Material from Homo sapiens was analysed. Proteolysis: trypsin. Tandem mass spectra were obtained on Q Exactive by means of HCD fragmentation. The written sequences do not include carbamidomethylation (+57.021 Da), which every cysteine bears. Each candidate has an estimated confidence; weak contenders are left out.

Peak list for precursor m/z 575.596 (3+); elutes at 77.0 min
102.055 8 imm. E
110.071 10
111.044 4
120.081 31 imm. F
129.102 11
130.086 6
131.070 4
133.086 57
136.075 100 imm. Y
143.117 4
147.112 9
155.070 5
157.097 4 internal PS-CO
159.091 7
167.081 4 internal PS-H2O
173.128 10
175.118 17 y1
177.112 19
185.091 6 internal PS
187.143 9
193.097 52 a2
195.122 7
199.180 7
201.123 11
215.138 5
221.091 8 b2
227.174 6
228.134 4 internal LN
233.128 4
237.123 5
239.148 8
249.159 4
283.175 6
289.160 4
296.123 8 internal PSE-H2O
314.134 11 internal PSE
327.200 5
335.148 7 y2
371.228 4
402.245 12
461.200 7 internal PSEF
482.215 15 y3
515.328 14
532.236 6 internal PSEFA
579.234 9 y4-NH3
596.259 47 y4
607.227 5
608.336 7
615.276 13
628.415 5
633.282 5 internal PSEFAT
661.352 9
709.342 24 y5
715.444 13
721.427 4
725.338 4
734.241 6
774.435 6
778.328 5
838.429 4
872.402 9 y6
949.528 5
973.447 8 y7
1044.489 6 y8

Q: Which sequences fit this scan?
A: GYPSEFATYLNFCR
Confidence: very high, 99%

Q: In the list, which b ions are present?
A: b2.